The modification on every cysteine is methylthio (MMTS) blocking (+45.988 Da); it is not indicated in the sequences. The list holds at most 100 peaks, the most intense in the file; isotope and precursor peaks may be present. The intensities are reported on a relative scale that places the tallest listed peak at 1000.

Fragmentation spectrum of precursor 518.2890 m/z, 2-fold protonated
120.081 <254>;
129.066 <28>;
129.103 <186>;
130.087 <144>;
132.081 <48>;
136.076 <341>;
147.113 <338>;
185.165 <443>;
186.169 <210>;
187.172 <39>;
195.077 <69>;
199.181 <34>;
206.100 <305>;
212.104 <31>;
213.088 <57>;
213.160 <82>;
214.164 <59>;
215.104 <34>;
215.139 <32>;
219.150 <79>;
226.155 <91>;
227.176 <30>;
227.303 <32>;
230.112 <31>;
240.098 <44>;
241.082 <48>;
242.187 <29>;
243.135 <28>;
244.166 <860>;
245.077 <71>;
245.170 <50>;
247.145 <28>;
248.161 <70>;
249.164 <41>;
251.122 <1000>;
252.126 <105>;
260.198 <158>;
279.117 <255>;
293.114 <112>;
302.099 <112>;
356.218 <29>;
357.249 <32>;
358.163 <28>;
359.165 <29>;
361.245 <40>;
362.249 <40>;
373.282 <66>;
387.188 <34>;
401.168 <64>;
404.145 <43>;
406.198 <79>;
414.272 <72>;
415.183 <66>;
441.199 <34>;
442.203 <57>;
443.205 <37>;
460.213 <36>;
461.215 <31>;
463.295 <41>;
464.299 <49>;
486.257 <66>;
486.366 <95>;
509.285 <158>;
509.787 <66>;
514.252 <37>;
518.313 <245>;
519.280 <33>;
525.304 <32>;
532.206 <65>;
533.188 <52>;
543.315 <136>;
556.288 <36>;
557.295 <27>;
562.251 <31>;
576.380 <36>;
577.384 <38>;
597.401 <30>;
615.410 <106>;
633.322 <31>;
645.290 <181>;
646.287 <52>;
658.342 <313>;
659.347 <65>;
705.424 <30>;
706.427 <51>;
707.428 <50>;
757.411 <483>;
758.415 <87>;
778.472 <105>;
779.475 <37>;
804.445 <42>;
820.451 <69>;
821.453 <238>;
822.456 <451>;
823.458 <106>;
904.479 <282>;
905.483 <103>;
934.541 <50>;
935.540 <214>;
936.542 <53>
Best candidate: QEYELIIK
Estimated confidence: 99%
Modifications: none
Formula: C48H78N10O15
Error: -1.3 ppm
Intensity explained: 22%
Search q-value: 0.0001
Precursor neutral mass: 1034.563 Da
Residues whose order the peaks leave open: Q1-E2
Annotated peaks: 136.076 (imm Y), 147.113 (y1), 129.103 (y1-H2O), 645.290 (b5-H2O), 509.285 (p-H2O^2), 260.198 (y2), 130.087 (y1-NH3), 615.410 (y5), 778.472 (y6), 486.366 (y4), 406.198 (internal YEL), 373.282 (y3), 509.787 (p-H2O^2+i), 532.206 (b4-H2O), 533.188 (b4-NH3), 241.082 (b2-NH3), 240.098 (b2-H2O), 404.145 (b3-NH3), 779.475 (y6+i), 519.280 (internal YELI), 230.112 (a2), 597.401 (y5-H2O), 356.218 (internal ELI), 242.187 (y2-H2O)

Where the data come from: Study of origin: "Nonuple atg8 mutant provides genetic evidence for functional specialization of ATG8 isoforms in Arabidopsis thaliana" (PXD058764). Taxonomy: Arabidopsis thaliana. Sample conditions: strain: Col-0; material: seedlings, 7-day-old; extract: streptavidin pull-down of biotinylated proteins, on-bead trypsin digest. Proteins were cut into peptides with trypsin. Spectra were recorded on Orbitrap Exploris 480 using HCD fragmentation.